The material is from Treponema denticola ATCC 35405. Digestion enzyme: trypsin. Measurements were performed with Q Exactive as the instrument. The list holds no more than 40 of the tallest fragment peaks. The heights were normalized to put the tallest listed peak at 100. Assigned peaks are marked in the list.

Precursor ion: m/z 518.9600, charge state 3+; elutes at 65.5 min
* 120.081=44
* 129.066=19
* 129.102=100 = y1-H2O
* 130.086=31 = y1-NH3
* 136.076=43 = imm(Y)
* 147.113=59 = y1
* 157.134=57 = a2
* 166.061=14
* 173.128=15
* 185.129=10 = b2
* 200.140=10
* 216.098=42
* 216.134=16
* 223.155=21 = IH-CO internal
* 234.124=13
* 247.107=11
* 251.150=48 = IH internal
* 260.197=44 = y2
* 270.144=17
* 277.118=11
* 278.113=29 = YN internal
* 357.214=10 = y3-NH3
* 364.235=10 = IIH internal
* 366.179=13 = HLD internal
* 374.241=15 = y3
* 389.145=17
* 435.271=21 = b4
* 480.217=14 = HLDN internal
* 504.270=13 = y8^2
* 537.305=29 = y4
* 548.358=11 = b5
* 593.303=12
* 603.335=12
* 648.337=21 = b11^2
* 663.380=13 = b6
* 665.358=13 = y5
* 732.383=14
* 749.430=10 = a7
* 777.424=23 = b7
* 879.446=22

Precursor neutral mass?
The value is 1553.858 Da, the product of (m/z − 1.00728) and 3.

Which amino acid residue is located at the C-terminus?
K = lysine.

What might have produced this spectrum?
AIIHLDNLQYNIK
P(correct): 99%

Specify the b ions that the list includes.
b2, b4, b5, b6, b7 and b11.

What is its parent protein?
Alanine racemase (alr, Q73NQ7), residues 6 to 18.

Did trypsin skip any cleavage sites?
No.